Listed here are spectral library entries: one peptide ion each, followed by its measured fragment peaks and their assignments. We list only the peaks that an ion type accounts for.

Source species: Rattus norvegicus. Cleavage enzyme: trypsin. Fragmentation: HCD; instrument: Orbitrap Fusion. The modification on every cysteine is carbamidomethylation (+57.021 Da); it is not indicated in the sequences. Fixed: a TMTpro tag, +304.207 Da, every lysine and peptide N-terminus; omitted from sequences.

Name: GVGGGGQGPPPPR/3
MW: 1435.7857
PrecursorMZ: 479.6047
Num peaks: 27
155.082 253 internal GP
158.093 86 y1-NH3
172.072 61 internal GGG
175.119 552 y1
186.088 169 internal GQ
195.113 123 internal PP
233.643 244 y4^2+
255.146 102 y2-NH3
272.172 148 y2
282.169 149 y5^2+
305.215 402 whole tag
351.213 62 y3-H2O
352.199 171 y3-NH3
362.237 471 b1
369.225 531 y3
433.310 156 a2
449.251 98 y4-NH3
461.305 375 b2
466.278 999 y4
518.327 307 b3
563.331 513 y5
575.349 218 b4
620.353 430 y6
632.370 244 b5
689.392 186 b6
817.448 79 b7
874.471 81 b8
ID confidence: secure, 99%

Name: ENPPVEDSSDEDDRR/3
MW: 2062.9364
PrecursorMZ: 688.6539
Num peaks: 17
157.109 27 y1-H2O
158.093 55 y1-NH3
166.114 265 y2^2+
175.119 999 y1
223.628 56 y3^2+
294.182 32 internal PPV
313.210 27 y2-H2O
331.221 149 y2
345.663 39 y5^2+
428.237 37 y3-H2O
429.222 50 y3-NH3
434.258 218 b1
490.209 60 y8^2+
538.252 45 internal PPVED
548.301 583 b2
758.833 32 y13^2+
759.333 34 y13^2+ isotope
ID confidence: secure, 99%

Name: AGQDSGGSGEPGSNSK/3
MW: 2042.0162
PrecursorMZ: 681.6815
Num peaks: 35
145.061 421 internal SG
155.082 733 internal PG
184.072 206 internal SN-H2O
187.072 334 internal GE
202.083 252 internal SN
242.114 399 internal PGS
259.104 68 internal GSN
274.104 63 internal SGE
301.115 145 internal GQD
305.215 414 whole tag
348.257 166 a1
356.157 191 internal PGSN
376.252 999 b1
433.274 393 b2
438.249 243 y6-H2O^2+
443.189 68 internal PGSNS
447.255 832 y6^2+
451.321 711 y1
533.337 92 a3
538.353 812 y2
561.333 704 b3
635.369 86 y3-NH3
652.396 620 y3
676.360 840 b4
739.427 362 y4
763.391 400 b5
796.450 544 y5
820.417 303 b6
877.435 286 b7
893.502 874 y6
936.471 81 a8
964.467 205 b8
1021.489 221 b9
1122.535 230 a10
1150.530 225 b10
ID confidence: secure, 99%

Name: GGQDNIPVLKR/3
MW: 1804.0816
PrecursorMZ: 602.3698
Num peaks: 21
158.093 113 y1-NH3
175.119 835 y1
305.215 322 whole tag
362.236 211 b1
419.257 167 b2
458.818 195 y5^2+
547.317 280 b3
572.382 246 y7^2+
590.395 82 y2-NH3
662.344 613 b4
703.480 105 y3-NH3
720.505 91 y3
742.513 130 internal PVLK
748.392 103 a5
776.387 818 b5
861.476 147 a6
889.471 212 b6
899.601 344 y5-NH3
916.628 999 y5
1029.712 104 y6
1143.755 133 y7
ID confidence: secure, 99%